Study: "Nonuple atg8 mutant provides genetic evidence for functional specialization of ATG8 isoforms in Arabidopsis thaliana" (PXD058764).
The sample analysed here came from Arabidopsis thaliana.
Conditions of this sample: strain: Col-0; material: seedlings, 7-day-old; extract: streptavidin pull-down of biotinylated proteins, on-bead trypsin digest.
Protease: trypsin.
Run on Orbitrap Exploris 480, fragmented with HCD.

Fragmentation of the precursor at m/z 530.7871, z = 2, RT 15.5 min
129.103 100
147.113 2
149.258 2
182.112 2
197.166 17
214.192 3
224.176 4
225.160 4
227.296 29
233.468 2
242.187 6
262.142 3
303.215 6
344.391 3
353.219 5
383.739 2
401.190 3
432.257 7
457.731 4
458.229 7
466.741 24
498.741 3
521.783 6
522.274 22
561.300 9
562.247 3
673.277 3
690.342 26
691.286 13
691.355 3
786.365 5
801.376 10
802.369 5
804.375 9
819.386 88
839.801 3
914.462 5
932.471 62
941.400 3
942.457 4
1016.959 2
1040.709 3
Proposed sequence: KIEEEERK
Probability: 99%
Calculated monoisotopic mass: 1059.5560 Da | Explained intensity: 77% | Neutral mass: 1059.560 Da | Residues the ladder does not order: none
Peaks accounted for: {"y1": 147.11, "y2": 303.22, "y3": 432.26, "y4": 561.30, "y5": 690.34, "y6": 819.39, "y7": 932.47, "y7 2+": 466.74, "b2": 242.19, "b7": 914.46, "b7 2+": 457.73, "y1-H2O": 129.10, "y6-H2O": 801.38, "y6-H2O 2+": 401.19, "y7-NH3 2+": 458.23, "b2-H2O": 224.18, "b2-NH3": 225.16, "b3-H2O": 353.22, "a2": 214.19, "prec-H2O 2+": 521.78, "prec-NH3 2+": 522.27}